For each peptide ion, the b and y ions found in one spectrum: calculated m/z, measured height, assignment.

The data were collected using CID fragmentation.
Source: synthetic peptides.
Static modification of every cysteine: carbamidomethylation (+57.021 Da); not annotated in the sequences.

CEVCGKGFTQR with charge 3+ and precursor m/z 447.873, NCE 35
	[175.119, 3] [y1]
	[290.081, 16] [b2]
	[303.178, 3] [y2]
	[367.652, 3] [b6^2]
	[368.709, 3] [y6^2]
	[389.149, 11] [b3]
	[396.162, 1] [b7^2]
	[397.219, 20] [y7^2]
	[404.225, 14] [y3]
	[469.697, 3] [b8^2]
	[477.235, 46] [y8^2]
	[526.769, 100] [y9^2]
	[549.180, 4] [b4]
	[551.294, 5] [y4]
	[591.290, 23] [y10^2]
	[606.201, 3] [b5]
	[608.315, 23] [y5]
	[734.296, 1] [b6]
	[793.432, 3] [y7]

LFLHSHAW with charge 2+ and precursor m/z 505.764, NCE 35
	[205.097, 66] [y1]
	[261.160, 59] [b2]
	[276.134, 42] [y2]
	[299.671, 4] [b5^2]
	[319.146, 13] [y5^2]
	[368.200, 22] [b6^2]
	[374.244, 11] [b3]
	[375.688, 79] [y6^2]
	[403.719, 74] [b7^2]
	[413.193, 29] [y3]
	[449.222, 67] [y7^2]
	[511.303, 5] [b4]
	[598.335, 10] [b5]
	[637.284, 79] [y5]
	[735.394, 44] [b6]
	[750.368, 100] [y6]
	[806.431, 72] [b7]
	[897.437, 8] [y7]

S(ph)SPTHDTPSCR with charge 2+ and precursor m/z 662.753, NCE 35
	[335.150, 2] [y2]
	[422.182, 2] [y3]
	[436.688, 17] [y7^2]
	[487.211, 6] [y8^2]
	[495.682, 1] [b9^2]
	[519.234, 43] [y4]
	[535.738, 100] [y9^2]
	[575.697, 3] [b10^2]
	[579.254, 86] [y10^2]
	[590.197, 25] [b5]
	[620.282, 75] [y5]
	[705.224, 24] [b6]
	[735.309, 34] [y6]
	[806.272, 13] [b7]
	[872.368, 20] [y7]
	[973.416, 31] [y8]
	[1150.387, 1] [b10]

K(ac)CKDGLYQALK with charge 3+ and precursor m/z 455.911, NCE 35
	[130.602, 1] [y2^2]
	[147.113, 6] [y1]
	[260.197, 5] [y2]
	[287.636, 5] [b4^2]
	[311.682, 33] [y5^2]
	[316.147, 7] [b5^2]
	[331.234, 23] [y3]
	[368.224, 6] [y6^2]
	[372.689, 33] [b6^2]
	[396.734, 1] [y7^2]
	[459.293, 4] [y4]
	[518.250, 20] [b8^2]
	[553.769, 23] [b9^2]
	[574.265, 10] [b4]
	[598.311, 8] [y10^2]
	[610.311, 10] [b10^2]
	[622.356, 100] [y5]
	[631.287, 12] [b5]
	[735.440, 3] [y6]
	[744.371, 20] [b6]
	[792.461, 3] [y7]
	[907.488, 2] [y8]

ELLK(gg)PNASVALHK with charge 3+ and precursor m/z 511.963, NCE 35
	[243.134, 3] [b2]
	[284.172, 2] [y2]
	[327.700, 2] [y6^2]
	[356.218, 3] [b3]
	[363.219, 2] [y7^2]
	[397.256, 3] [y3]
	[468.293, 23] [y4]
	[468.767, 100] [y9^2]
	[484.264, 2] [b8^2]
	[567.361, 3] [y5]
	[589.836, 14] [y10^2]
	[598.356, 1] [b4]
	[625.859, 2] [b11^2]
	[646.378, 14] [y11^2]
	[654.393, 5] [y6]
	[694.388, 2] [b12^2]
	[702.920, 1] [y12^2]

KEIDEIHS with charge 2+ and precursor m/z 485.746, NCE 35
	[243.109, 24] [y2]
	[243.632, 3] [b4^2]
	[258.145, 5] [b2]
	[356.193, 31] [y3]
	[357.177, 5] [y6^2]
	[364.695, 9] [b6^2]
	[371.229, 11] [b3]
	[421.698, 15] [y7^2]
	[433.224, 100] [b7^2]
	[600.262, 18] [y5]
	[615.298, 23] [b5]
	[713.346, 37] [y6]
	[728.383, 51] [b6]
	[842.389, 53] [y7]

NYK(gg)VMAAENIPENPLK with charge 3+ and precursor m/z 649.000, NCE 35
	[278.114, 2] [b2]
	[349.198, 16] [y6^2]
	[357.250, 3] [y3]
	[405.740, 2] [y7^2]
	[446.721, 2] [b7^2]
	[471.293, 3] [y4]
	[511.242, 2] [b8^2]
	[520.251, 3] [b3]
	[527.282, 1] [y9^2]
	[562.801, 3] [y10^2]
	[568.264, 15] [b9^2]
	[598.320, 2] [y11^2]
	[600.335, 3] [y5]
	[619.320, 5] [b4]
	[624.806, 94] [b10^2]
	[663.840, 2] [y12^2]
	[673.332, 1] [b11^2]
	[697.388, 100] [y6]
	[713.374, 3] [y13^2]
	[750.360, 4] [b5]
	[794.875, 4] [b13^2]
	[810.472, 3] [y7]
	[821.397, 4] [b6]
	[834.443, 9] [y14^2]
	[892.435, 3] [b7]
	[899.943, 2] [b15^2]
	[924.515, 4] [y8]
	[1021.477, 2] [b8]
	[1135.520, 5] [b9]
	[1248.604, 6] [b10]